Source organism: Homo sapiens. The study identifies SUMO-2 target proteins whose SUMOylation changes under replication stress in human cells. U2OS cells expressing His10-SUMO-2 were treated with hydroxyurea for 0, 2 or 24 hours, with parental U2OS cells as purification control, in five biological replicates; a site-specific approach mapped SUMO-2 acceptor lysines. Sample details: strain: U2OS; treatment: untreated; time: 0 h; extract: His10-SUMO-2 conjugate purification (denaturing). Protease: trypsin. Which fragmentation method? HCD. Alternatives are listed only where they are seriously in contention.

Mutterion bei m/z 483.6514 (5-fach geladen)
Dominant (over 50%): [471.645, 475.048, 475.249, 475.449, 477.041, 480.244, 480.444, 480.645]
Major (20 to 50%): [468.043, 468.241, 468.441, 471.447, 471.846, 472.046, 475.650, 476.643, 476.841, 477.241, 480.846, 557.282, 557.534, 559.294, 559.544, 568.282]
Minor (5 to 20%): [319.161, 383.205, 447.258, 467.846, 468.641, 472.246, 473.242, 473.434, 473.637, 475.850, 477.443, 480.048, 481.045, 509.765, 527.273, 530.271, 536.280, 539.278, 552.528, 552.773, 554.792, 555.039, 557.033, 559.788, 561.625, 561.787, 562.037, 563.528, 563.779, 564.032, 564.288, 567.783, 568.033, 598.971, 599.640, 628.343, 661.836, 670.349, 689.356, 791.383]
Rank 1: (+43.01)-HTRLAGEERVFKEENQKGDK
Certainty: 0.90
Modifications: carbamylation on the N-terminus | Molecular formula: C101H164N34O35 | Observed mass: 2413.221 Da | Residues the ladder does not order: H1-E7, E8-F11, K12-E14, N15-Q16, G18-K20
Peaks accounted for: {"319.161": "y3", "447.258": "y4", "689.356": "y6", "536.280": "y13+++", "670.349": "b11++", "791.383": "b7-NH3", "661.836": "b11-NH3++", "480.048": "parent-H2O^5", "480.244": "parent-NH3^5", "480.444": "parent-NH3^5 isotope", "480.645": "parent-NH3^5 2nd isotope", "480.846": "parent-NH3^5 3rd isotope"}